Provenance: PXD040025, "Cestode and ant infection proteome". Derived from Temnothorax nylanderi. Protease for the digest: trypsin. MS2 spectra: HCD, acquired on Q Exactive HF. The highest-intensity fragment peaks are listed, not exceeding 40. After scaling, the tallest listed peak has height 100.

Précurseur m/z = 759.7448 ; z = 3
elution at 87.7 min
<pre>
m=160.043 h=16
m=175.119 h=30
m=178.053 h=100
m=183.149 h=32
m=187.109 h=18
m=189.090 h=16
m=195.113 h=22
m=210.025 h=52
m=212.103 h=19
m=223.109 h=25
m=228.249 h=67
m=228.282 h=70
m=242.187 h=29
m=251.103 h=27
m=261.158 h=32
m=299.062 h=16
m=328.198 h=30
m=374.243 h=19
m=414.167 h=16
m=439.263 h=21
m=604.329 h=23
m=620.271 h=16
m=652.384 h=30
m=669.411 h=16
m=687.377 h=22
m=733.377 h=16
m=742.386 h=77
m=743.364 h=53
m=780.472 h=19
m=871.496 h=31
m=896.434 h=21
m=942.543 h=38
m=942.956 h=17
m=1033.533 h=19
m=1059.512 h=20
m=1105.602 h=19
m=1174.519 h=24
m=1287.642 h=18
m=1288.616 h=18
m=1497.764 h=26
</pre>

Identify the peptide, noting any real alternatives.
#1 KAQPNLKPLLDYYETELNK (99%)

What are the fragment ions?
261.158,y(2)
328.198,b(3)
374.243,y(3)
439.263,b(8)²⁺
604.329,y(5)
652.384,b(6)
733.377,y(6)
780.472,b(7)
896.434,y(7)
1059.512,y(8)
1174.519,y(9)
1497.764,y(12)

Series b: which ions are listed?
b3, b6, b7 and b8.